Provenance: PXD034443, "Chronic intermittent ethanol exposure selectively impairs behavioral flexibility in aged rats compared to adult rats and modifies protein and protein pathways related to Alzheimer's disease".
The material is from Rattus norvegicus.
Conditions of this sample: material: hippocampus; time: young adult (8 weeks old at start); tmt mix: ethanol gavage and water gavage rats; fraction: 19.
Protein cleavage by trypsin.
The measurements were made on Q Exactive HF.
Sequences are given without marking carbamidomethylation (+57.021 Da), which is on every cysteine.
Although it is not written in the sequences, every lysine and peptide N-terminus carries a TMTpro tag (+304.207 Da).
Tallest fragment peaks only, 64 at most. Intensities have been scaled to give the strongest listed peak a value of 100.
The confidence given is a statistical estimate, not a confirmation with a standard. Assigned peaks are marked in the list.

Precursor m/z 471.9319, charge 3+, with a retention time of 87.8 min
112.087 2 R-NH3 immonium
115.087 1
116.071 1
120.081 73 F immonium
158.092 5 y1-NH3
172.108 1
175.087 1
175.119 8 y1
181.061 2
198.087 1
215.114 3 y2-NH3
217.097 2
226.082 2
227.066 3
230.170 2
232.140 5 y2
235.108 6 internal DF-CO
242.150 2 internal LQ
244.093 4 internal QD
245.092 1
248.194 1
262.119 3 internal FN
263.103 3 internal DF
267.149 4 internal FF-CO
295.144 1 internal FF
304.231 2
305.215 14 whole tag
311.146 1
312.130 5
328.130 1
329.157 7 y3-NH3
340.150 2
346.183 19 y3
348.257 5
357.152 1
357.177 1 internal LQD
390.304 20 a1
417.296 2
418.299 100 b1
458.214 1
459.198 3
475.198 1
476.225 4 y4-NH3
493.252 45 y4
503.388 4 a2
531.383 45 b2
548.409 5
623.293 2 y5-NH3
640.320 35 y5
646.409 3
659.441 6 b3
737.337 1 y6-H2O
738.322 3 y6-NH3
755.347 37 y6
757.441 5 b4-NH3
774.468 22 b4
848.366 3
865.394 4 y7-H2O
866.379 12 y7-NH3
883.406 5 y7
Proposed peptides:
#1 LLQDFFNGR - 99%
Mods: only the fixed ones
Formula: C59[13C]7H101N15[15N]2O17
Calculated monoisotopic mass: 1412.7737 Da
Matched intensity: 90%
Bond coverage: 8 of 8
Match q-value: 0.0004
Protein: Heat shock 70 kDa protein 1B (Hspa1b, P0DMW1)
Taxon: Rattus norvegicus
Precursor neutral mass: 1412.774 Da
Residues the ladder does not order: none